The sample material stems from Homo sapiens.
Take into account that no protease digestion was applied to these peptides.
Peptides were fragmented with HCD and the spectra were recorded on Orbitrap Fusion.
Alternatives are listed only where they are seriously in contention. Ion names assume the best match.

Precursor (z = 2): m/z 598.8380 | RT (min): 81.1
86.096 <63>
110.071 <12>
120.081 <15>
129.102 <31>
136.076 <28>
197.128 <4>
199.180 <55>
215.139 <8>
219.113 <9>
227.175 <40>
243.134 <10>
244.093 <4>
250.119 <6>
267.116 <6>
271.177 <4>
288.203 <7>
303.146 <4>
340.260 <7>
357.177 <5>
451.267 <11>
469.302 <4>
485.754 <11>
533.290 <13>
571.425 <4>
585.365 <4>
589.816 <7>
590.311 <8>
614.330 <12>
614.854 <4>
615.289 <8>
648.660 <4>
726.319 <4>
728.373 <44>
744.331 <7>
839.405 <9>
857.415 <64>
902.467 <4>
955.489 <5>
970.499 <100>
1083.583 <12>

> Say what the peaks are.
86.096 immonium L/I; 136.076 immonium Y; 199.180 a2; 215.139 LE-CO internal; 227.175 b2; 243.134 LE internal; 244.093 EN internal; 271.177 y2-NH3; 288.203 y2; 340.260 b3; 357.177 LEN internal; 451.267 y3; 469.302 b4; 485.754 y7++; 533.290 b8++; 614.330 y4; 728.373 y5; 839.405 y6-H2O; 857.415 y6; 970.499 y7; 1083.583 y8

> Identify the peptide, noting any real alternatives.
LLLENYYRL
Conf.: secure, 99%

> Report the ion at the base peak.
For m/z 970.499, the assignment is y7: the last 7 residues (LENYYRL), charge 1+.

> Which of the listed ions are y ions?
y2, y3, y4, y5, y6, y7 and y8.